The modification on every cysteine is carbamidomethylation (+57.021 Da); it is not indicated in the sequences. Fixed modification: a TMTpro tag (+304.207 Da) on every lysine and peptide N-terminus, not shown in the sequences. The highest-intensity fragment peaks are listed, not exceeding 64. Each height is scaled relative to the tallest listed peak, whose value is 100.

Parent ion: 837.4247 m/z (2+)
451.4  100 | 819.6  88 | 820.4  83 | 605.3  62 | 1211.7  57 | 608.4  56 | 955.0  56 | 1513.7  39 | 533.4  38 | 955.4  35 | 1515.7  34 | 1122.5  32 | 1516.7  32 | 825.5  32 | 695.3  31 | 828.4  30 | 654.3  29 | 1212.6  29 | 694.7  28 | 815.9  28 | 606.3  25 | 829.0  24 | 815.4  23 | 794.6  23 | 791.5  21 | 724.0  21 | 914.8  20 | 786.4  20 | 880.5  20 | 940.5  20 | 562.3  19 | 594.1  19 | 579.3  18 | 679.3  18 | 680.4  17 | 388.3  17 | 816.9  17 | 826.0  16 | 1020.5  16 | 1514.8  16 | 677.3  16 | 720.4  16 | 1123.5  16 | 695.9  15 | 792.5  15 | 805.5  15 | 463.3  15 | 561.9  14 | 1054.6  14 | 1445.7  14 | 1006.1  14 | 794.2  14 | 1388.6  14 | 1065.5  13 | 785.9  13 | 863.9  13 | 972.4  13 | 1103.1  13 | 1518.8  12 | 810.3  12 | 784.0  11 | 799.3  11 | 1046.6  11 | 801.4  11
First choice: GTPAYPESTFGSR, 90%
Molecular formula: C68[13C]7H113N17[15N]2O24
Error: -2.0 ppm
Protein's organism: Homo sapiens
Order not fixed by the main ion series: G1-T2, P3-Y5, P6-E7, S8-R13
Peak identities: 463.3 (b2); 654.3 (y6); 794.6 (b5); 828.4 (p-H2O++); 880.5 (y8); 1020.5 (b7); 1211.7 (y11); 1212.6 (y11 13C)

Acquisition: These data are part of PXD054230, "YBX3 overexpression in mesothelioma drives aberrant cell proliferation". Derived from Homo sapiens. Sample details: material: cultured cells; extract: OOPS interface (RNA-bound proteins); mixed conditions: mesothelioma patient-derived cell lines 7T, 8T, 13T and healthy primary control cells. Peptides were produced with trypsin as the protease. The fragmentation method was CID, and the measurements were made on Orbitrap Fusion Lumos. Expect fragment mass errors of up to 0.5 m/z.